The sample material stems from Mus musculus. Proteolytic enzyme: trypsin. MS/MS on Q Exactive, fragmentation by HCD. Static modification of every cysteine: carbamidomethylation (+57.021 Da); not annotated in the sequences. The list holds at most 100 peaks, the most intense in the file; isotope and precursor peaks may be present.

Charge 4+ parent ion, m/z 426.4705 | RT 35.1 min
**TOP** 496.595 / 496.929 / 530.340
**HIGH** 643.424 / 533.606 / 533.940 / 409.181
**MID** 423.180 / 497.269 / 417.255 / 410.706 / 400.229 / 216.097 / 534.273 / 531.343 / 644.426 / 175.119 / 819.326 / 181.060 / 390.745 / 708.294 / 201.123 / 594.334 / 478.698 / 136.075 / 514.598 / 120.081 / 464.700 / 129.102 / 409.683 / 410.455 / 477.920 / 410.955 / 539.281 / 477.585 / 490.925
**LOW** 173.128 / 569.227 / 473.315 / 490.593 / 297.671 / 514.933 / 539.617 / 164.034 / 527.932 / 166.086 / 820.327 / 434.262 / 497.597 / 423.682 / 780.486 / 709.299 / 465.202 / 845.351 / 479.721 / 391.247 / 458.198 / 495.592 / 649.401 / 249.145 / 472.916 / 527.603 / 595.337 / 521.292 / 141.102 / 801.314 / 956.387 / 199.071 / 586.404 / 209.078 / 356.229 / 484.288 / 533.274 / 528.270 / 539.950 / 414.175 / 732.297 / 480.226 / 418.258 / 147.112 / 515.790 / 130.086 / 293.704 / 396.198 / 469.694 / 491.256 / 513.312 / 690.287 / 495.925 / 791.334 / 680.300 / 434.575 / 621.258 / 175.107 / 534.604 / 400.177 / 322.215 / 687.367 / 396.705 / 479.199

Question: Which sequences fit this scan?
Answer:
1. SQADRDYSHLLK(+114.04)R | 99%

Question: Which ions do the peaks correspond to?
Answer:
136.08 immonium Y
175.12 y1+
199.07 b2-NH3+
216.10 b2+
322.22 y4++
356.23 internal LK(+114.04)
390.75 y5++
391.25 y5++ M+1
400.23 y2-NH3+
417.26 y2+
418.26 y2+ M+1
434.26 y6++
434.58 y9+++
458.20 internal ADRD
472.92 y10+++
496.60 y11+++
496.93 y11+++ M+1
513.31 y3-NH3+
515.79 y7++
530.34 y3+
531.34 y3+ M+1
539.28 y12+++
539.62 y12+++ M+1
539.95 y12+++ M+2
643.42 y4+
644.43 y4+ M+1
780.49 y5+
819.33 b7-NH3+
820.33 b7-NH3+ M+1

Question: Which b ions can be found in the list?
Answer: b2.

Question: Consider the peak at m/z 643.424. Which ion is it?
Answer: The signal at m/z 643.424 corresponds to y4+, namely the last 4 residues (LLKR), charge 1+.

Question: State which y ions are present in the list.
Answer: y1, y2, y3, y4, y5, y6, y7, y9, y10, y11 and y12.